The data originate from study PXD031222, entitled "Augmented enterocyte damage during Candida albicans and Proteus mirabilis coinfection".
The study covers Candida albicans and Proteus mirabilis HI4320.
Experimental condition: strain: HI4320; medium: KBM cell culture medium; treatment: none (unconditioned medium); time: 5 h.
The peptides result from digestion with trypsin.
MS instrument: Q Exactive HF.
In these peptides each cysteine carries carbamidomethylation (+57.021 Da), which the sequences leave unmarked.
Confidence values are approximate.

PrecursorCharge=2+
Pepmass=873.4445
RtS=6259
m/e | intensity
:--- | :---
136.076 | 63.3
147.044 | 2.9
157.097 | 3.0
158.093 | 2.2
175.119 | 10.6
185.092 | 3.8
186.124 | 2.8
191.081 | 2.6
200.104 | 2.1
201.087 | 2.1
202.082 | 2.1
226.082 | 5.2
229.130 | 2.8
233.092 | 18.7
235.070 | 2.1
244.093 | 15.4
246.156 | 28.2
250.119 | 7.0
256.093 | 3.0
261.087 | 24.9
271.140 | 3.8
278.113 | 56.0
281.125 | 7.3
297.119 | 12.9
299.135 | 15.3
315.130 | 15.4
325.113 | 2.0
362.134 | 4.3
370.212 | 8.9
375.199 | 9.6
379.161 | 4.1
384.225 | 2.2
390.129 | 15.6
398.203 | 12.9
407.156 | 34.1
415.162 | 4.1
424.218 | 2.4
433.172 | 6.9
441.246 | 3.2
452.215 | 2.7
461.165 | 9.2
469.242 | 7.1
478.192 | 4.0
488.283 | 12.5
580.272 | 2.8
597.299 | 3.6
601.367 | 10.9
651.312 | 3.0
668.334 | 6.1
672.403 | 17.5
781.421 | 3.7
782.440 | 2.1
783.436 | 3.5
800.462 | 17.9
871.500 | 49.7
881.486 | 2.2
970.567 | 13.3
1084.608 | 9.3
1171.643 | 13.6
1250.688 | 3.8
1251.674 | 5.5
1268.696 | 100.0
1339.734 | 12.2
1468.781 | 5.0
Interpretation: YNEAPSNVAQAIIEAR
Match confidence: 99%
Other candidates: n/a
Formula: C75H120N22O26; Explained intensity: 88%; Bonds covered: 14 of 15; Taxon: Proteus mirabilis; Observed mass: 1744.874 Da; Residues whose order the peaks leave open: Y1-N2
Marked peaks: {"y1+": 175.119, "y2+": 246.156, "y3+": 375.199, "y4+": 488.283, "y5+": 601.367, "y6+": 672.403, "y7+": 800.462, "y8+": 871.500, "y9+": 970.567, "y10+": 1084.608, "y11+": 1171.643, "y12+": 1268.696, "y13+": 1339.734, "y14+": 1468.781, "b2+": 278.113, "b3+": 407.156, "b4+": 478.192, "y1-NH3+": 158.093, "y2-NH3+": 229.130, "y7-NH3+": 783.436, "y12-H2O+": 1250.688, "y12-NH3+": 1251.674, "b2-NH3+": 261.087, "b3-NH3+": 390.129, "b4-NH3+": 461.165, "a2+": 250.119, "a3+": 379.161, "int(PS-CO)": 157.097, "int(PS)": 185.092, "int(AQ)": 200.104, "int(EA)": 201.087, "int(SN)": 202.082, "int(NE-H2O)": 226.082, "int(NE)": 244.093, "int(AQA)": 271.140, "int(PSN-H2O)": 281.125, "int(NEA-H2O)": 297.119, "int(PSN)": 299.135, "int(NEA)": 315.130, "int(AQAI)": 384.225, "int(PSNV)": 398.203, "int(PSNVA)": 469.242, "int(PSNVAQ)": 597.299, "immonium Y": 136.076}